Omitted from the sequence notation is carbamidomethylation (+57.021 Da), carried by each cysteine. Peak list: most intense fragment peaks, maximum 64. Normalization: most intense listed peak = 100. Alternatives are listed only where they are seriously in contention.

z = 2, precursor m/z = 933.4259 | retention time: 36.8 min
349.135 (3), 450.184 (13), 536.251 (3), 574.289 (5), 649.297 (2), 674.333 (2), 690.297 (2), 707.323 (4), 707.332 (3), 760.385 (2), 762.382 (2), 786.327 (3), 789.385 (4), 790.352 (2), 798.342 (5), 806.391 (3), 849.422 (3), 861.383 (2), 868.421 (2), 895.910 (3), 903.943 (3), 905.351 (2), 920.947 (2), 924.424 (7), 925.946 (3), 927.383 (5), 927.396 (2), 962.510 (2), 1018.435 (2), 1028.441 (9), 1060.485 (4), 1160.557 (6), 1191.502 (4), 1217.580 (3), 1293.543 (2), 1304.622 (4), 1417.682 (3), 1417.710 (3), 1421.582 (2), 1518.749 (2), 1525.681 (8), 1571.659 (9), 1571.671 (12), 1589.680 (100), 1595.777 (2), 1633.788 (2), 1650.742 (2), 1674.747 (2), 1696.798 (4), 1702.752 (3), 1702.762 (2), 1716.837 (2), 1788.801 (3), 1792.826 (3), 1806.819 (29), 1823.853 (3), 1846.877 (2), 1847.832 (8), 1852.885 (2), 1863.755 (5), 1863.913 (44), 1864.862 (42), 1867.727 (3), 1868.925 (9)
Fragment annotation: 536.251 is y(4); 574.289 is b(5); 786.327 is y(13)-H2O++; 798.342 is y(6); 924.424 is precursor-H2O++; 927.383 is y(7); 1028.441 is y(8); 1191.502 is y(9); 1421.582 is y(11); 1525.681 is y(13)-CH4SO; 1571.671 is y(13)-H2O; 1589.680 is y(13); 1702.762 is y(14)
Best match: YLPAETYTEFDNQM(+15.99)K (0.99)
Formula: C83H120N18O29S; Error: +9.8 ppm; Intensity explained: 37%; Backbone bonds with an ion: 9 of 14; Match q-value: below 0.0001; Observed mass: 1864.837 Da; Residues the ladder does not order: P3-A4, F10-D11, N12-K15

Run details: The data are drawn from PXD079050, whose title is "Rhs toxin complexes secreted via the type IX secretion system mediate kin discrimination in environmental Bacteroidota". The origin of the sample is Chryseobacterium nematophagum. Conditions of this sample: material: culture supernatant (secreted proteins); time: overnight culture; extract: TCA precipitation. Digestion was done with trypsin. Data were collected on timsTOF HT.